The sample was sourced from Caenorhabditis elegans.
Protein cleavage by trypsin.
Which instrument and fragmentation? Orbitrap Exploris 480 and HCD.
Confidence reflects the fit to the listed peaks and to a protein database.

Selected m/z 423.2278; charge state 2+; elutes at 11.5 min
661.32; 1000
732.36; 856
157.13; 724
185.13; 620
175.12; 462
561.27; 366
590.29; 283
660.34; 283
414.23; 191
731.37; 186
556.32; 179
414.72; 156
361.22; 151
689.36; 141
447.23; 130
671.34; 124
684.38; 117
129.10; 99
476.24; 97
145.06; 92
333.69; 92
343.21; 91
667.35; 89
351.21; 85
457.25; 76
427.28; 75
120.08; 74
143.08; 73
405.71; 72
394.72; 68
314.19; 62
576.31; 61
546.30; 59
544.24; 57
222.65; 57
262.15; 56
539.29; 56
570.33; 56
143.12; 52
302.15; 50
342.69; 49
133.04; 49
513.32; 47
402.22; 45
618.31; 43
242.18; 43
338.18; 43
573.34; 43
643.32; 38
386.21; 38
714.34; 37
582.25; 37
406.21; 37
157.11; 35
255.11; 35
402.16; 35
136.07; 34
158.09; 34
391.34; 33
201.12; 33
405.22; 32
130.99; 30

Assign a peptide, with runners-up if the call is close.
{"IAANDVSR": "99%"}

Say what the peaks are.
  175.12 y1
  262.15 y2
  361.22 y3
  476.24 y4
  590.29 y5
  661.32 y6
  732.36 y7
  185.13 b2
  671.34 b7
  157.11 y1-H2O
  158.09 y1-NH3
  343.21 y3-H2O
  157.13 a2
  143.08 AA internal

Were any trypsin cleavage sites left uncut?
None.

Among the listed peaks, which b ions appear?
b2 and b7.